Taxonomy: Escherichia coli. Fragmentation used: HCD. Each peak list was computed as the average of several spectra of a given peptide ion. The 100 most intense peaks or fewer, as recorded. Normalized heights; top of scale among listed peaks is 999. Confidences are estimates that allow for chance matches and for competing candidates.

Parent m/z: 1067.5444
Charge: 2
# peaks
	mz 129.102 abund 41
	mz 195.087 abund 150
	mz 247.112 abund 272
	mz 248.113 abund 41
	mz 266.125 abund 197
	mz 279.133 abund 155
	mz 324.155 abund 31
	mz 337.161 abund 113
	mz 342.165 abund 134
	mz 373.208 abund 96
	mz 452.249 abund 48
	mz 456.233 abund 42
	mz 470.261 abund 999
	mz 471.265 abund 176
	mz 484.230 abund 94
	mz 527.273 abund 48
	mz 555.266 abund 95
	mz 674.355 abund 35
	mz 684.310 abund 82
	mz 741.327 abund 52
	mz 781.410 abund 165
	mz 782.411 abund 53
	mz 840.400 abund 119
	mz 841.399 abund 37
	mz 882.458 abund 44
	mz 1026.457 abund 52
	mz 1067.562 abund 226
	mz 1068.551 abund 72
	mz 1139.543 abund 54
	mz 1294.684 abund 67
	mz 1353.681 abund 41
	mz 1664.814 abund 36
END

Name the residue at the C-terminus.
Lysine, K.

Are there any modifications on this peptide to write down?
No, none.

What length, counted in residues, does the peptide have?
A total of 21 residues.

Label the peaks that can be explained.
470.261 (y(4)) | 266.125 (b(3)) | 471.265 (y(4) 13C) | 781.410 (y(7)) | 195.087 (b(2)) | 840.400 (b(9)) | 337.161 (b(4)) | 373.208 (y(3)) | 555.266 (b(6)) | 484.230 (b(5)) | 684.310 (b(7)) | 1294.684 (y(12)) | 1139.543 (b(12)) | 782.411 (y(7) 13C) | 741.327 (b(8)) | 1026.457 (b(11)) | 452.249 (y(4)-H2O) | 527.273 (a(6)) | 882.458 (y(8)) | 456.233 (a(5)) | 1353.681 (b(14)) | 129.102 (y(1)-H2O) | 841.399 (b(9) 13C) | 1664.814 (b(17)) | 324.155 (internal PPE)

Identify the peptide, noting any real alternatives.
GHAAFAEGVGEILTPVDPPEK
Confidence: 99%